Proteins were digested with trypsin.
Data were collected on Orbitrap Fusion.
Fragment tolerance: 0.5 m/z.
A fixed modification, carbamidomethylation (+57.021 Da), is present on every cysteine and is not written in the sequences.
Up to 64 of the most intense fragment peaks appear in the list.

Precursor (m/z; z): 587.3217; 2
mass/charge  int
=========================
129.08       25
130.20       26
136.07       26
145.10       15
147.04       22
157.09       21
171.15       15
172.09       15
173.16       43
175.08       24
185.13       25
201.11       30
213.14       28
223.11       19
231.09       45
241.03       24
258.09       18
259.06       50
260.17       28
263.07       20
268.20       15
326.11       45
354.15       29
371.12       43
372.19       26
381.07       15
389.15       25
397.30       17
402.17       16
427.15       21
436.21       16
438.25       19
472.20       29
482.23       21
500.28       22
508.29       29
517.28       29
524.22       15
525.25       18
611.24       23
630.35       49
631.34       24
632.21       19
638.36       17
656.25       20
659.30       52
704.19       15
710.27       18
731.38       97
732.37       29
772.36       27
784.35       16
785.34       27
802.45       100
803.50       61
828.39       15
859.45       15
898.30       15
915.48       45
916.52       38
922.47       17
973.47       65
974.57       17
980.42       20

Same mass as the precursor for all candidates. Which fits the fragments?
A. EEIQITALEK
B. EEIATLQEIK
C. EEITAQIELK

B fits best. The matched b and y ions number 10 for A, 12 for B and 10 for C.

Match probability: 0.99
Peaks accounted for: 147.04 y1 | 260.17 y2 | 389.15 y3 | 517.28 y4 | 630.35 y5 | 731.38 y6 | 802.45 y7 | 915.48 y8 | 259.06 b2 | 785.34 b7 | 129.08 y1-H2O | 500.28 y4-NH3 | 241.03 b2-H2O | 354.15 b3-H2O | 231.09 a2 | 631.34 y5 iso1 | 732.37 y6 iso1 | 803.50 y7 iso1